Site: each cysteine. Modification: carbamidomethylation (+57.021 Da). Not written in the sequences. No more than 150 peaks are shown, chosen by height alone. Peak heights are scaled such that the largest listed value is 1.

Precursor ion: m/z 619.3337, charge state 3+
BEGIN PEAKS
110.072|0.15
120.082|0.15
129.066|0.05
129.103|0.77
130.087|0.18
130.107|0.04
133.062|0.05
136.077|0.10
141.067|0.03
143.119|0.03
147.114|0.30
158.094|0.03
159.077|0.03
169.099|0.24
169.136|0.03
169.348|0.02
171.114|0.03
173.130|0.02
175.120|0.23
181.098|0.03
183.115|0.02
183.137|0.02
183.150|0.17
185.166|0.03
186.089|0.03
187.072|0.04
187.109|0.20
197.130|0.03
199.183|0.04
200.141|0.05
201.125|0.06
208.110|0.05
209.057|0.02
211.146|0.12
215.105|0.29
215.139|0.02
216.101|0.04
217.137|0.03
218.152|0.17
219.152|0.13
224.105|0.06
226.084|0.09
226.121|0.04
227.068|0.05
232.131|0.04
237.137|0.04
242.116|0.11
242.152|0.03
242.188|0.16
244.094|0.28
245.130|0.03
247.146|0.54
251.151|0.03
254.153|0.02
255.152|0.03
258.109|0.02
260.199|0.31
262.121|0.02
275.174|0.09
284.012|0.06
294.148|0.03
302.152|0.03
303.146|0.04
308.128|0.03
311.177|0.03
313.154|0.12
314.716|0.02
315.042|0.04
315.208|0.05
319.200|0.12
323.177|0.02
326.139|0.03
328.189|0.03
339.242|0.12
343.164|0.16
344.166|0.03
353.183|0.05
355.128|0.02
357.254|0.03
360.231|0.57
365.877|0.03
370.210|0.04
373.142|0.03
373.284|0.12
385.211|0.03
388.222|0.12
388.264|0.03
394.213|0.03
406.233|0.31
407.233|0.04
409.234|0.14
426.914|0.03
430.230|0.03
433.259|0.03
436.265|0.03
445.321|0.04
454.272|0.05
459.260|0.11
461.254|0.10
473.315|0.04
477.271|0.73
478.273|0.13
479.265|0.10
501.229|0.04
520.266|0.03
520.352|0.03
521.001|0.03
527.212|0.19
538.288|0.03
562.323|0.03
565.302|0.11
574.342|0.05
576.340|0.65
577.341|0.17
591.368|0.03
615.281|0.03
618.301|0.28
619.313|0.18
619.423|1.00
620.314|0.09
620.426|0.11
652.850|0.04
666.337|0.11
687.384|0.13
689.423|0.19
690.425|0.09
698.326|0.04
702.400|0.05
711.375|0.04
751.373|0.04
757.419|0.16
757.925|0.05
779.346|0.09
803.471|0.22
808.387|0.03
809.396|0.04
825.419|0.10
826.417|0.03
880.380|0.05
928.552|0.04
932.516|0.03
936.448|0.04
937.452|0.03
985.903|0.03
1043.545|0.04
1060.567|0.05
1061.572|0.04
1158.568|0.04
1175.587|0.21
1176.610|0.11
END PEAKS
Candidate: VDQPLKDQENLVASTAK - very high
PTMs: none | Chemical formula: C79H134N22O29 | Bonds covered: 12 of 16 | Observed mass: 1854.979 Da | Residues the ladder does not order: V1-D2, P4-D7
Interpreted peaks: 147.114 -> y1 | 218.152 -> y2 | 319.200 -> y3 | 406.233 -> y4 | 477.271 -> y5 | 576.340 -> y6 | 689.423 -> y7 | 803.471 -> y8 | 932.516 -> y9 | 1060.567 -> y10 | 757.419 -> y14²⁺ | 215.105 -> b2 | 343.164 -> b3 | 129.103 -> y1-H2O | 130.087 -> y1-NH3 | 200.141 -> y2-H2O | 201.125 -> y2-NH3 | 388.222 -> y4-H2O | 459.260 -> y5-H2O | 1043.545 -> y10-NH3 | 1158.568 -> y11-NH3 | 326.139 -> b3-NH3 | 187.109 -> a2 | 339.242 -> int. PLK | 355.128 -> int. DQE-H2O | 373.142 -> int. DQE | 454.272 -> int. PLKD | 711.375 -> int. PLKDQE | 130.107 -> y1-H2O isotope | 344.166 -> b3 isotope | 407.233 -> y4 isotope | 478.273 -> y5 isotope | 577.341 -> y6 isotope | 690.425 -> y7 isotope | 757.925 -> y14²⁺ isotope | 1061.572 -> y10 isotope

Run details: Sampled organism(s): Homo sapiens. Digestion: trypsin. Fragmented using HCD.